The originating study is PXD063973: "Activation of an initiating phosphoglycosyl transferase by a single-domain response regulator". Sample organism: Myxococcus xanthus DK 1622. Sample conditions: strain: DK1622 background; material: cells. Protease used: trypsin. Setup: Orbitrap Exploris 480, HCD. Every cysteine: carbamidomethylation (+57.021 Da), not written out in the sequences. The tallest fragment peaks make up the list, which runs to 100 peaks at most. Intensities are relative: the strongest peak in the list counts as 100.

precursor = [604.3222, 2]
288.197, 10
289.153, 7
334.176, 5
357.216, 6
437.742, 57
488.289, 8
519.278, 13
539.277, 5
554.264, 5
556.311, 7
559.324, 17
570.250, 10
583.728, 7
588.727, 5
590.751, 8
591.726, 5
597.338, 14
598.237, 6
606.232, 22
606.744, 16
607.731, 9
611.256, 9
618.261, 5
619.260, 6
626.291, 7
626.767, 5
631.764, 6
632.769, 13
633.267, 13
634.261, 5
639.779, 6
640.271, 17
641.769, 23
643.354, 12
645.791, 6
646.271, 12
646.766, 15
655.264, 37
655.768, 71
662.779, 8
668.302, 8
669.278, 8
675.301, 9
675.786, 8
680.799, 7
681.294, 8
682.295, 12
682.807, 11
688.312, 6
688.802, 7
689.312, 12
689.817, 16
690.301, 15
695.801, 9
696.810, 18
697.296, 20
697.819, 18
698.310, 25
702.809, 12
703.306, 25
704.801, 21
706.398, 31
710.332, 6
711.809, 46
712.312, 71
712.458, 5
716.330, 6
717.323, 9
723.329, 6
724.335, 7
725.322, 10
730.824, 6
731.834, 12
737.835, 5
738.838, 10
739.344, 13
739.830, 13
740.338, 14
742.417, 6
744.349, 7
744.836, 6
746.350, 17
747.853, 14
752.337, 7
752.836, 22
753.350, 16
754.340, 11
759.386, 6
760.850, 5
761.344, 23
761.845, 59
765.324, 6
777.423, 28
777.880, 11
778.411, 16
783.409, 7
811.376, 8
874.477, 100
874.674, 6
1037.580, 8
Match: GLYPAFAAELR, very likely
Mods: none; Calculated monoisotopic mass: 1206.6397 Da; Explained intensity: 18%; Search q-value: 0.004; Protein: Glycine oxidase ThiO (thiO, Q1D4L7); Neutral mass: 1206.630 Da
Peaks accounted for:
  334.176 b3
  437.742 y8 2+
  488.289 y4
  519.278 y9 2+
  559.324 y5
  706.398 y6
  777.423 y7
  874.477 y8